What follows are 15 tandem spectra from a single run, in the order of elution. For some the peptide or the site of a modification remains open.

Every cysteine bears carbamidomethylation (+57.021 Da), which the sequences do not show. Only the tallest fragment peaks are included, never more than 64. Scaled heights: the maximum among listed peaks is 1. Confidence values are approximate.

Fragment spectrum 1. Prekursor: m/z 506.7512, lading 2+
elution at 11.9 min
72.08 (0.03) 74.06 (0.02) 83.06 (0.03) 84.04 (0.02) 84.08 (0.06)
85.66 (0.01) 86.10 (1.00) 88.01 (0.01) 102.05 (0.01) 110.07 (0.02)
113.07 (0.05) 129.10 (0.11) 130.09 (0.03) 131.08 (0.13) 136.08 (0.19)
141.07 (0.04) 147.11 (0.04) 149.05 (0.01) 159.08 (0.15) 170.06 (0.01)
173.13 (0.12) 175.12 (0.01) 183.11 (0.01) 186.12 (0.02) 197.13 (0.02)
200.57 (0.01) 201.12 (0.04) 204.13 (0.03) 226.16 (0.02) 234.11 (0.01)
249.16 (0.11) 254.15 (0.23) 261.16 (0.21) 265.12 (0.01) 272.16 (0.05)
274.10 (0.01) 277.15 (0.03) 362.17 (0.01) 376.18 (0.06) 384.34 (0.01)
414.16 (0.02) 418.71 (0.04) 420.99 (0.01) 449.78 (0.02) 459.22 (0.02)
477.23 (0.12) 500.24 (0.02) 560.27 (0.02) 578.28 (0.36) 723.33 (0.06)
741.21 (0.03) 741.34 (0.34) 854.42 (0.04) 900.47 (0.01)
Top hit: ASLYTTDGGK (confidence 50%); or ASIYTTDGGK (confidence 50%)
Labelled peaks for the first candidate:
86.10,imm(L/I)
578.28,y6
741.34,y7
254.15,b3-H2O
261.16,y3
136.08,imm(Y)
159.08,b2
131.08,a2
477.23,y5
173.13,SL-CO internal
249.16,LY-CO internal
129.10,y1-H2O
723.33,y7-H2O
376.18,y4
84.08,imm(K-NH3)
272.16,b3
854.42,y8
147.11,y1
418.71,y8-H2O²⁺
201.12,SL internal
141.07,b2-H2O
130.09,y1-NH3
277.15,LY internal
204.13,y2
560.27,y6-H2O
459.22,y5-H2O
74.06,imm(T)
186.12,y2-H2O
265.12,YT internal
274.10,TDG internal
362.17,y7-H2O²⁺
183.11,SL-H2O internal

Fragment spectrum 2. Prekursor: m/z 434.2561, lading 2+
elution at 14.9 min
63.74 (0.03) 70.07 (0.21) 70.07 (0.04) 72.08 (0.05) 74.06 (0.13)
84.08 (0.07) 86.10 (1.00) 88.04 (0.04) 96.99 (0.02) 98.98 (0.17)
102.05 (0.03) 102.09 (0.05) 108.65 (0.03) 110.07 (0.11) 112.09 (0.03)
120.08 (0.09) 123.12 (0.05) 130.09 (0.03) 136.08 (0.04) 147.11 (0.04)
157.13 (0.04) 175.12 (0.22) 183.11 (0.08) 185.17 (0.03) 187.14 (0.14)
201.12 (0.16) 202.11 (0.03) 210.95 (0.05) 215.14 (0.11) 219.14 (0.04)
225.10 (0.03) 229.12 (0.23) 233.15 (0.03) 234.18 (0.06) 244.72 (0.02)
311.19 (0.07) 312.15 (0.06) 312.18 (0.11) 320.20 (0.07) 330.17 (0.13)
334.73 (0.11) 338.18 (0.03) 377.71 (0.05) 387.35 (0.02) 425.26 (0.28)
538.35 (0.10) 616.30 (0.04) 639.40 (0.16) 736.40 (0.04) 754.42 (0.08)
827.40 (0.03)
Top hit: LDTLLHR (confidence 99%)
Explained intensity: 66%; Bonds covered: 6 of 6
Labelled peaks:
86.10,imm(L/I)
425.26,y3
229.12,b2
175.12,y1
639.40,y5
201.12,a2
187.14,TL-CO internal
74.06,imm(T)
330.17,b3
215.14,TL internal
110.07,imm(H)
312.18,y2
538.35,y4
754.42,y6
320.20,y5²⁺
311.19,y5-H2O²⁺
377.71,y6²⁺
736.40,y6-H2O
88.04,imm(D)
112.09,imm(R-NH3)

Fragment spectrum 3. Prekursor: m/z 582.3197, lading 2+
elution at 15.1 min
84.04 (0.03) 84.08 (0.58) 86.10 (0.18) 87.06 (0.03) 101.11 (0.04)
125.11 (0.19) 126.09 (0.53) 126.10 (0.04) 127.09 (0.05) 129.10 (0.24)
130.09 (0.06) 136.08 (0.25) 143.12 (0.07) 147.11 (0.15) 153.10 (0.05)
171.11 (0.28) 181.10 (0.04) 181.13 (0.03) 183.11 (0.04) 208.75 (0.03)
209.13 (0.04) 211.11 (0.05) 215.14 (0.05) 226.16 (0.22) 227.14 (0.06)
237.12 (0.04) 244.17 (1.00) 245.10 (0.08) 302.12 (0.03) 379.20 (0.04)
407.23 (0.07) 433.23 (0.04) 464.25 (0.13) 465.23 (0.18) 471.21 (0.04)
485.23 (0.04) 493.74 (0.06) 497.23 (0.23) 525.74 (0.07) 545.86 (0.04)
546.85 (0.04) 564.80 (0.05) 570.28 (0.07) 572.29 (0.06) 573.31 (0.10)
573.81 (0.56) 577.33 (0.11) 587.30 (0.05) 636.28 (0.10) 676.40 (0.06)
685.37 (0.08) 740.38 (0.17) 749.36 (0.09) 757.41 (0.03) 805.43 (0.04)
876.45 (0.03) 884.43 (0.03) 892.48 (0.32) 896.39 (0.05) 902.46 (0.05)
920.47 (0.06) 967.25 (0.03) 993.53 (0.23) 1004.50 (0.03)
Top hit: GLVTESIGLM[Oxidation]K (confidence 99%)
Explained intensity: 38%; Bonds covered: 5 of 10
Labelled peaks:
84.08,imm(K-NH3)
573.81,prec-NH3²⁺
171.11,b2
129.10,y1-H2O
993.53,y9
86.10,imm(L/I)
147.11,y1
464.25,y4
577.33,y5
573.31,prec-H2O²⁺
407.23,y3
143.12,a2
130.09,y1-NH3
153.10,b2-H2O
587.30,b6
101.11,imm(K)
757.41,b8
876.45,y8-H2O
84.04,imm(E-H2O)

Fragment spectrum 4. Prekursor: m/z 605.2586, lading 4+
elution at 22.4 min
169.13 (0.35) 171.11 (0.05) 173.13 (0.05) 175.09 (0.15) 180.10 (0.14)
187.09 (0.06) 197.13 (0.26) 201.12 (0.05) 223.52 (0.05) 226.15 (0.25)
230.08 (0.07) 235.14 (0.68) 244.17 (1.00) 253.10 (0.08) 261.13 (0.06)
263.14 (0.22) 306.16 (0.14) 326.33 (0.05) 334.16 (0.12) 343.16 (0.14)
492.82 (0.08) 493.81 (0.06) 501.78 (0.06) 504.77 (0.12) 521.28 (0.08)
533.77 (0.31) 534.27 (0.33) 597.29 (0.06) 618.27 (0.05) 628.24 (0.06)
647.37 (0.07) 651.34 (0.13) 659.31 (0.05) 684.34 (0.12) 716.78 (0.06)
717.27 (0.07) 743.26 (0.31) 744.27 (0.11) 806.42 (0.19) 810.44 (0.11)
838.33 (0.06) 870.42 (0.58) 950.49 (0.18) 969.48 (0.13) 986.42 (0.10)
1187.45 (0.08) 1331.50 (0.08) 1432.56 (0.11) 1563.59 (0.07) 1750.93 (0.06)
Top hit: YVFWM[Oxidation]TGSYGSHPDDHYDPK (confidence 90%)
Explained intensity: 36%; Bonds covered: 5 of 19
Labelled peaks:
244.17,y2
235.14,a2
743.26,PDDHYD internal
226.15,y2-H2O
263.14,b2
180.10,y3²⁺
986.42,y8
628.24,PDDHY internal
659.31,y5

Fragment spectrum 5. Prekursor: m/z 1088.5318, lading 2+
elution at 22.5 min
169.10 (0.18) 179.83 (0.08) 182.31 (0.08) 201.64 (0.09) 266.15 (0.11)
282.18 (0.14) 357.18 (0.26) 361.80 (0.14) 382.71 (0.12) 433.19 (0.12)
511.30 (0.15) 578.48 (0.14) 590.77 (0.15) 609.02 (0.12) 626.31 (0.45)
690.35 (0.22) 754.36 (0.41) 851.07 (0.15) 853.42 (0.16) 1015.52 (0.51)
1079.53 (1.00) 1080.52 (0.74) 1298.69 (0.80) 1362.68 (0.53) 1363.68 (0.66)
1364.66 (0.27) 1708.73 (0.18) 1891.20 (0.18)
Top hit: TSPALTQDPSVPEVPYM[Oxidation]TAR (confidence 90%)
Explained intensity: 60%; Bonds covered: 5 of 19
Labelled peaks:
1079.53,y9
1080.52,b11-NH3
1363.68,y12 M+1
1362.68,y12
1015.52,y9-CH4SO
626.31,PALTQD internal
754.36,y6
357.18,b4
853.42,y7
282.18,PAL internal

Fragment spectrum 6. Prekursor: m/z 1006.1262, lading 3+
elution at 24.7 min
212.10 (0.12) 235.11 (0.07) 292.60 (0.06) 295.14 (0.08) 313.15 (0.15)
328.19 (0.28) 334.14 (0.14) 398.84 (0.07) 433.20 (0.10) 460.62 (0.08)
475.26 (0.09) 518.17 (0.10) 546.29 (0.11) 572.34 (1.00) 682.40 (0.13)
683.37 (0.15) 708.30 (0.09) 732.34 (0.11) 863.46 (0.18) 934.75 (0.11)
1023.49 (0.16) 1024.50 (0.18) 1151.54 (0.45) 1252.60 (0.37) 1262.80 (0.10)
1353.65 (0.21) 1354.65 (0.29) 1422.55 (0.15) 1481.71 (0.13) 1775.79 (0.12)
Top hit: VIDFACGGGADCAQIQTTGACYQPNTLK (confidence 90%)
Explained intensity: 77%; Bonds covered: 10 of 27
Labelled peaks:
572.34,y5
1151.54,y10
1252.60,y11
1354.65,y12 M+1
328.19,b3
1353.65,y12
863.46,y7
1023.49,y8
313.15,PNT internal
683.37,y6-NH3
334.14,DFA internal
1481.71,y13
682.40,y6-H2O
212.10,PN internal
546.29,b5
732.34,y13-H2O²⁺
475.26,b4
295.14,PNT-H2O internal

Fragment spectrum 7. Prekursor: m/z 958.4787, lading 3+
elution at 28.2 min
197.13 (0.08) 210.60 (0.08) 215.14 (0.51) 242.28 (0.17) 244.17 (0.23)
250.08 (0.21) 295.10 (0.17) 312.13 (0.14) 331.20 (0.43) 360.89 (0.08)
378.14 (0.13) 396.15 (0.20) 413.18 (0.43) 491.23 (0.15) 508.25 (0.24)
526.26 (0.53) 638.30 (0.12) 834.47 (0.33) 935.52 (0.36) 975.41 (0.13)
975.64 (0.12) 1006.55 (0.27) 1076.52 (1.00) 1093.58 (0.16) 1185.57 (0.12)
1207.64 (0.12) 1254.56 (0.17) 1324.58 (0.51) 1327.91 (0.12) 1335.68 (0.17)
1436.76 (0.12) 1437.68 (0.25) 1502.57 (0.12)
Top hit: YSWLTTHNSYAITGANSATGSFLVSPK (confidence 90%)
Explained intensity: 37%; Bonds covered: 10 of 26
Labelled peaks:
1324.58,b11
331.20,y3
935.52,y9
834.47,y8
1006.55,y10
1437.68,b12
244.17,y2
1335.68,y14
1093.58,y11
1436.76,y15
1207.64,y12

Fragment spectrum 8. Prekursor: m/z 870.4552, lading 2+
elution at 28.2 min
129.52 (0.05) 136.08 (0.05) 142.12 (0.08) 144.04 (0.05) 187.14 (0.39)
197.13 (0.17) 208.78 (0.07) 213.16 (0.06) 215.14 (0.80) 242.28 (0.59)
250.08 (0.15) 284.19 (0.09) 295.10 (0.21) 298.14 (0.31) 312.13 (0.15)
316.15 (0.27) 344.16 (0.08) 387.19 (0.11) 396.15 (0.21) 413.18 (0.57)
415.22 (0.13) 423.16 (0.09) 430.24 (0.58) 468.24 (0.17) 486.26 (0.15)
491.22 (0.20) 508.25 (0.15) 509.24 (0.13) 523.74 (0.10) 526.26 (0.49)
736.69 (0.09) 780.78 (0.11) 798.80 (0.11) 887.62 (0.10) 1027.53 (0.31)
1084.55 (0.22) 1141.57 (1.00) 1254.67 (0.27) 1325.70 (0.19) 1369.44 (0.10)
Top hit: DSIVAIGGPTWNVPTGR (confidence 90%)
Explained intensity: 39%; Bonds covered: 7 of 16
Labelled peaks:
1141.57,y11
430.24,y4
1027.53,y9
298.14,b3-H2O
1254.67,y12
316.15,b3
1084.55,y10
1325.70,y13
468.24,b5-H2O
486.26,b5
415.22,b4

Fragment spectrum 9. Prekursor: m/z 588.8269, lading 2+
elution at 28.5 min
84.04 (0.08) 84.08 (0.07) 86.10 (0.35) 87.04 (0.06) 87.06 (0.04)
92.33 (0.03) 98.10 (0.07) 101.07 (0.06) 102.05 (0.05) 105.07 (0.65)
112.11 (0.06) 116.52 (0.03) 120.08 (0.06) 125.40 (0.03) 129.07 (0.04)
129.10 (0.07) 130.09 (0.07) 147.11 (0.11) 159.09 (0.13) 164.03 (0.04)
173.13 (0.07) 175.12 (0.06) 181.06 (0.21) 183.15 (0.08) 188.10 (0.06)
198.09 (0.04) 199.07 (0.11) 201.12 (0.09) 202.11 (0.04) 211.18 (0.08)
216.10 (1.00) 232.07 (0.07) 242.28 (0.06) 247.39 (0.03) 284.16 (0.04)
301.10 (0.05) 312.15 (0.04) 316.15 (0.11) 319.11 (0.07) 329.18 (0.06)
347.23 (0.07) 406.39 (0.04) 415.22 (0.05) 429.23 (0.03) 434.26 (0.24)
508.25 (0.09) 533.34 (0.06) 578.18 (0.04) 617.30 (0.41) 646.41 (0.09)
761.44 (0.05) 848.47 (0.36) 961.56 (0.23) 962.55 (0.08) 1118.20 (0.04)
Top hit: SQISDLVSSLK (confidence 99%)
Explained intensity: 56%; Bonds covered: 8 of 10
Labelled peaks:
216.10,b2
848.47,y8
86.10,imm(L/I)
434.26,y4
961.56,y9
147.11,y1
199.07,b2-NH3
316.15,ISD internal
201.12,IS internal
646.41,y6
84.04,imm(Q-NH3)
347.23,y3
84.08,imm(K-NH3)
173.13,IS-CO internal
129.10,y1-H2O
130.09,y1-NH3
188.10,a2
329.18,b3
101.07,imm(Q)
533.34,y5
415.22,SDLV internal
761.44,y7
198.09,b2-H2O
312.15,b3-NH3
429.23,ISDL internal

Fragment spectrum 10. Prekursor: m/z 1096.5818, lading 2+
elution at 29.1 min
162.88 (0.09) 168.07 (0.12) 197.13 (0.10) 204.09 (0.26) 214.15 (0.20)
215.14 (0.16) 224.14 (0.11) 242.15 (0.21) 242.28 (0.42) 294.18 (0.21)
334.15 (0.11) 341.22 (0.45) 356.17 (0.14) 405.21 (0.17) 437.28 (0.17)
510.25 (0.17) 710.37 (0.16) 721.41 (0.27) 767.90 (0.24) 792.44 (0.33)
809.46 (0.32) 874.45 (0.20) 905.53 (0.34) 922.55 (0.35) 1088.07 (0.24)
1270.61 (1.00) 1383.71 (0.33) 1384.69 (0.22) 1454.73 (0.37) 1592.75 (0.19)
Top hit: QLVLFHALPHYYSLSEFK (confidence 90%)
Explained intensity: 72%; Bonds covered: 8 of 17
Labelled peaks:
1270.61,y10
341.22,b3
1454.73,y12
922.55,b8
905.53,b8-NH3
1383.71,y11
792.44,b7-NH3
809.46,b7
721.41,b6-NH3
1088.07,prec-NH3²⁺
242.15,b2
294.18,y2
214.15,a2
510.25,y4
405.21,y3-H2O
437.28,b4-NH3
710.37,y6
356.17,FHA internal
224.14,b2-H2O

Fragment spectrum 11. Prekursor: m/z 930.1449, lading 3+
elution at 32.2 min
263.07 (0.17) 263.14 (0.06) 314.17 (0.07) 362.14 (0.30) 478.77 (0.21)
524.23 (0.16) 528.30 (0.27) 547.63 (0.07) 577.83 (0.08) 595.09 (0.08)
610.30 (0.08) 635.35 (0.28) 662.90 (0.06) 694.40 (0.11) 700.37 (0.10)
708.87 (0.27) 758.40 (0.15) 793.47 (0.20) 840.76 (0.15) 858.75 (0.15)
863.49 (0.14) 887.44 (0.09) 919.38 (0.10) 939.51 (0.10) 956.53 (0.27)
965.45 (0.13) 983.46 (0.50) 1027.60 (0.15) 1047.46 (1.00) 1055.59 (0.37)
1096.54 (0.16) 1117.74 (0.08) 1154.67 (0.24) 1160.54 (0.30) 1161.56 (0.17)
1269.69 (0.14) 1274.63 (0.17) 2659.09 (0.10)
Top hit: QQRPLAVYVVDM[Oxidation]VLLPGEM[Oxidation]FGEHK (confidence 90%)
Explained intensity: 73%; Bonds covered: 10 of 23
Labelled peaks:
1047.46,y9
983.46,y9-CH4SO
1055.59,b9
1160.54,y10
362.14,VDM[Oxidation] internal
635.35,b11²⁺
956.53,b8
708.87,b12²⁺
528.30,b9²⁺
1154.67,b10
478.77,b8²⁺
793.47,b7
263.07,DM[Oxidation] internal
1096.54,y10-CH4SO
524.23,y9²⁺
758.40,b13²⁺
1269.69,b11
694.40,b6
939.51,b8-NH3
314.17,VVD internal

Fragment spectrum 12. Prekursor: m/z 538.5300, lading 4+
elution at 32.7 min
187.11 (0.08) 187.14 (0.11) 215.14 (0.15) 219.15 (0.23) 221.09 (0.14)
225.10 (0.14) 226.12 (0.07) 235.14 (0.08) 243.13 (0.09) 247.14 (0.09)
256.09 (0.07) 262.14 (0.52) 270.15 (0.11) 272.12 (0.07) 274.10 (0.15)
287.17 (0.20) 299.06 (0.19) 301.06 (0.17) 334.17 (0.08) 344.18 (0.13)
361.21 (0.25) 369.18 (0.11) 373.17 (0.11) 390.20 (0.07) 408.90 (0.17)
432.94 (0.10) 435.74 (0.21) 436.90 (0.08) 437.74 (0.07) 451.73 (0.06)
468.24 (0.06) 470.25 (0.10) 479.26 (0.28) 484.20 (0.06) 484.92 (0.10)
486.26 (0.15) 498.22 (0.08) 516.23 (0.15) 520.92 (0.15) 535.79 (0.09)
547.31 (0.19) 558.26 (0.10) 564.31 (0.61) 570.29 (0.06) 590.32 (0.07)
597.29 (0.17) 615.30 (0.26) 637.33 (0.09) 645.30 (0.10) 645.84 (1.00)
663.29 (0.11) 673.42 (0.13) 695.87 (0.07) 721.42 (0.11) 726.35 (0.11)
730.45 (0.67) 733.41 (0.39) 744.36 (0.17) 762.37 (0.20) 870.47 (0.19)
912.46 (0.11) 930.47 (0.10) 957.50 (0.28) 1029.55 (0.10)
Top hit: VGDTLEFVYGLSHSVSVVDK (confidence 99%)
Explained intensity: 63%; Bonds covered: 13 of 19
Labelled peaks:
645.84,y12²⁺
564.31,y11²⁺
262.14,y2
733.41,y7
957.50,y9
479.26,y9²⁺
615.30,b6
361.21,y3
219.15,FV-CO internal
435.74,y8²⁺
762.37,b7
870.47,y8
547.31,y5
744.36,b7-H2O
597.29,b6-H2O
486.26,b5
215.14,TL internal
274.10,GDT internal
225.10,SH internal
221.09,YG internal
344.18,y3-NH3
373.17,b4
187.14,TL-CO internal
470.25,y9-H2O²⁺
247.14,FV internal
243.13,LE internal
334.17,YGL internal
187.11,SV internal
272.12,b3
390.20,LEF internal
256.09,GDT-H2O internal
468.24,b5-H2O

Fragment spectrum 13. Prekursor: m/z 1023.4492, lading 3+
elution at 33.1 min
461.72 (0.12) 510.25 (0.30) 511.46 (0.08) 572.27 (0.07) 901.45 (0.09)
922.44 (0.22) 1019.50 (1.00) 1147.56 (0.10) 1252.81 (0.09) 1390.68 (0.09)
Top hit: YDFNAVVTEQDMEDTYQPPFETCIR (confidence 60%)
Labelled peaks:
1019.50,y8
510.25,y8²⁺
922.44,y7
461.72,y7²⁺
1147.56,y9
572.27,PPFET internal

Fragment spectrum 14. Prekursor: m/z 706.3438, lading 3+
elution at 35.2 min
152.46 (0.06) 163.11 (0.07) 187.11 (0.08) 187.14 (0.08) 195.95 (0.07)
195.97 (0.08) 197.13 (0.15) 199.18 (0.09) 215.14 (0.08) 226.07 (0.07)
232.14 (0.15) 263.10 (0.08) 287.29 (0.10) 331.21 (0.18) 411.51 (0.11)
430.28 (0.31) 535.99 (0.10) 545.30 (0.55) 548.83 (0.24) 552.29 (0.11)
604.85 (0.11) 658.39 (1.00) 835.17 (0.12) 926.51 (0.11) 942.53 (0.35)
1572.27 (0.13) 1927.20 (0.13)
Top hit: ITANSFSM[Oxidation]CFGNIIDVVGR (confidence 90%)
Explained intensity: 60%; Bonds covered: 7 of 18
Labelled peaks:
658.39,y6
545.30,y5
942.53,y9
430.28,y4
331.21,y3
232.14,y2
197.13,b2-H2O
187.14,a2
215.14,b2

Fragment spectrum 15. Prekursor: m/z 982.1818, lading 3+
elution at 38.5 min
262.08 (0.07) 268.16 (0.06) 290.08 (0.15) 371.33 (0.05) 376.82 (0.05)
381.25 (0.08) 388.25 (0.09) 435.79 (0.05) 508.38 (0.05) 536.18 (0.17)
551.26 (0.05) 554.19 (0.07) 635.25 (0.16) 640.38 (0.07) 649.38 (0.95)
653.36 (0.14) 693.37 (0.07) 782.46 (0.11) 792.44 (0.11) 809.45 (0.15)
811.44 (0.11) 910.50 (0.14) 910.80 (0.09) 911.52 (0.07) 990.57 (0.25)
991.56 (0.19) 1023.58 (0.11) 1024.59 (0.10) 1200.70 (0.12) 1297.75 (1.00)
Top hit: CEYTVWPGLLSNAGVPPLPTTGFVLQK (confidence 60%)
Labelled peaks:
1297.75,y12
649.38,y12²⁺
990.57,y9
536.18,b4-H2O
635.25,b5-H2O
290.08,b2
1200.70,y11
811.44,y16-NH3²⁺
388.25,y3
381.25,PGLL internal
262.08,a2
554.19,b4
911.52,y18-NH3²⁺
640.38,y12-H2O²⁺
268.16,PGL internal

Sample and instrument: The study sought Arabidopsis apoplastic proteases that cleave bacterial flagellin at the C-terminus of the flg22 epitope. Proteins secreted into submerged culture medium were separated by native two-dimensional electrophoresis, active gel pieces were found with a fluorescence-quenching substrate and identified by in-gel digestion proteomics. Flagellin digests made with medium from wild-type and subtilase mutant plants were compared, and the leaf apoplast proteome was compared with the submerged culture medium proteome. Recorded for this sample: organism: Arabidopsis thaliana; strain: Columbia; material: native 2D gel piece of submerged culture medium; genotype: wild type; medium: B5 liquid medium with 1% sucrose; extract: in-gel Lys-C/trypsin digest. Protein digestion was performed with trypsin. The fragmentation method was HCD, and the measurements were made on Q Exactive.